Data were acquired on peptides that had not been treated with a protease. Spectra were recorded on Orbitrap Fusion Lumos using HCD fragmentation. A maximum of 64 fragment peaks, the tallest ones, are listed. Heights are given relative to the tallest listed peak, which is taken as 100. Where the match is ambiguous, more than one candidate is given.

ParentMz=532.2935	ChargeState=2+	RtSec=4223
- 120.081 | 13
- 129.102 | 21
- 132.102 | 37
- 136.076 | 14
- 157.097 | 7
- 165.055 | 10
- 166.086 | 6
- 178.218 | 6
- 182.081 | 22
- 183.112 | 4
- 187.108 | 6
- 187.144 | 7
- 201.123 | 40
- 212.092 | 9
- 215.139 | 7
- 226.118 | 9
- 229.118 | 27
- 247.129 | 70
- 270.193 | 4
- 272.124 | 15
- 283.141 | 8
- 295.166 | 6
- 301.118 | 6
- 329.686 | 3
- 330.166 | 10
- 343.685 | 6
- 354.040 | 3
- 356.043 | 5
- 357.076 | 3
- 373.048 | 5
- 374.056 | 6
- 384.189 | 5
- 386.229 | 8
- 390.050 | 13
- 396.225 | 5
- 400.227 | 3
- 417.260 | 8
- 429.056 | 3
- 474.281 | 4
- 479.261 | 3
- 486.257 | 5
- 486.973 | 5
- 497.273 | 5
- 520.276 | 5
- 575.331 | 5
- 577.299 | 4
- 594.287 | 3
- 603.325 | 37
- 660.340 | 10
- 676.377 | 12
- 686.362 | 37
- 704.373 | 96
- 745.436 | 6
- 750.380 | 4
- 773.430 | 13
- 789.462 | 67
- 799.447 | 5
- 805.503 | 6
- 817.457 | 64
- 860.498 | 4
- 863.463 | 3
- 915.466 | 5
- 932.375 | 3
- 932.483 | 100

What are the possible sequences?
1. RIFGETIDI (prob. 0.99)

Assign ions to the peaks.
120.081 → imm. F
132.102 → y1+
187.144 → int TI-CO
215.139 → int TI
229.118 → y2-H2O+
247.129 → y2+
270.193 → b2+
330.166 → int TID
343.685 → b6-H2O++
417.260 → b3+
474.281 → b4+
575.331 → a5+
603.325 → b5+
676.377 → a6+
686.362 → b6-H2O+
704.373 → b6+
789.462 → a7+
799.447 → b7-H2O+
817.457 → b7+
915.466 → b8-NH3+
932.483 → b8+